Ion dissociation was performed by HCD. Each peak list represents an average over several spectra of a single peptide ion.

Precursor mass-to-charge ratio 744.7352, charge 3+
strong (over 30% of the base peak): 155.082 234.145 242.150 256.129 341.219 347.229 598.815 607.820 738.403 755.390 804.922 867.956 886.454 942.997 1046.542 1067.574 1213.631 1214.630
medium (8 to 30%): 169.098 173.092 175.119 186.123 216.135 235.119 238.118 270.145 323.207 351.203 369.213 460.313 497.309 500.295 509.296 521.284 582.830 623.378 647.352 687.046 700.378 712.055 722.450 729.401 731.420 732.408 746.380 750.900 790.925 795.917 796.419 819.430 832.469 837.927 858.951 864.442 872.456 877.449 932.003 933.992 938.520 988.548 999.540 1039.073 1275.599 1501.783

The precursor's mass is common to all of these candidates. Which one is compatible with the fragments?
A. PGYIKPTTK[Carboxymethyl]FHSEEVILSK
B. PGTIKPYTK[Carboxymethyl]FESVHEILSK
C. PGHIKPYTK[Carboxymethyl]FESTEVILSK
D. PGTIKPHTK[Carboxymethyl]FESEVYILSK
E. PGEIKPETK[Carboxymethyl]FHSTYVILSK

Answer: D

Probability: 0.99
Fragment matches: 155.082 b2; 216.135 y2-H2O; 234.145 y2; 235.119 PH internal; 238.118 b3-H2O; 256.129 b3; 341.219 a4; 347.229 y3; 351.203 b4-H2O; 369.213 b4; 460.313 y4; 497.309 b5; 598.815 y10-H2O++; 607.820 y10++; 623.378 y5; 722.450 y6; 731.420 b7; 832.469 b8; 938.520 y8; 1214.630 y10; 1501.783 y12